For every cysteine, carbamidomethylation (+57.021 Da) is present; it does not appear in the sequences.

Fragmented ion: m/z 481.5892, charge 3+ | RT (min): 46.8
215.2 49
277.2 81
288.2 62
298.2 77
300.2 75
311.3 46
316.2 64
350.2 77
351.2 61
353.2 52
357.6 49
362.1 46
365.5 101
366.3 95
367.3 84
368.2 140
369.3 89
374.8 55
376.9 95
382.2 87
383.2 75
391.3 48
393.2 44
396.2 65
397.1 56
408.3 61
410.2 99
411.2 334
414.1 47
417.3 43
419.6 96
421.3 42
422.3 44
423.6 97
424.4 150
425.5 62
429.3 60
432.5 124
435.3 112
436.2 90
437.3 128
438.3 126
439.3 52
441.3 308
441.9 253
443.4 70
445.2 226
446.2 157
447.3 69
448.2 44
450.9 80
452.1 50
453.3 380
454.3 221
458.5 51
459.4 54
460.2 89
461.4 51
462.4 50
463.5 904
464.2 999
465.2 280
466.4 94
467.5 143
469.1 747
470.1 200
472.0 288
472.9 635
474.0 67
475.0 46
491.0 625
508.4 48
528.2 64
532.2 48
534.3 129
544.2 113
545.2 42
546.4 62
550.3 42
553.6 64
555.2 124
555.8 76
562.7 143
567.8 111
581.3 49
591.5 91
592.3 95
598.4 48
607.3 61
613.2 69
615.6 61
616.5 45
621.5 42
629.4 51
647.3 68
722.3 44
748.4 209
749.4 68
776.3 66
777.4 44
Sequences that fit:
1) EGFEVEHIELIK	98%
Modifications: none; Elemental formula: C66H103N15O21; Theoretical neutral mass: 1441.7453 Da; Precursor error: +0.3 ppm; Explained intensity: 13%; Bond coverage: 5 of 11; Source protein: Uncharacterized protein (CHLRE_13g588050v5, A8HUU7); Neutral mass: 1441.746 Da
Fragment assignments:
491.0: y8^2
441.3: y7^2
445.2: b4-18
555.2: y9^2
544.2: b5-18
592.3: b10^2
376.9: y6^2
545.2: b5-18+i

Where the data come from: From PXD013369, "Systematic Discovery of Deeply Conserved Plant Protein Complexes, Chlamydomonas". The sample analysed here came from Chlamydomonas reinhardtii. Native lysis (liquid N2 grinding, freeze-thaw, NP40 buffer, sonication) or CelLytic PN nuclear extraction; SEC (BioSep-SEC-s4000) or mixed-bed ion exchange (PolyWAX-PolyWAX-PolyCAT); trypsin digestion (SP3 or in solution); C18 desalting; 75 min topspeed CID LC-MS/MS on Orbitrap Fusion or Fusion Lumos. Conditions of this sample: run type: fraction series; material: whole cells; fraction: 50. The digest was prepared with trypsin. The experiment used CID for fragmentation. Fragment masses are of low resolution, good to about 0.5 m/z.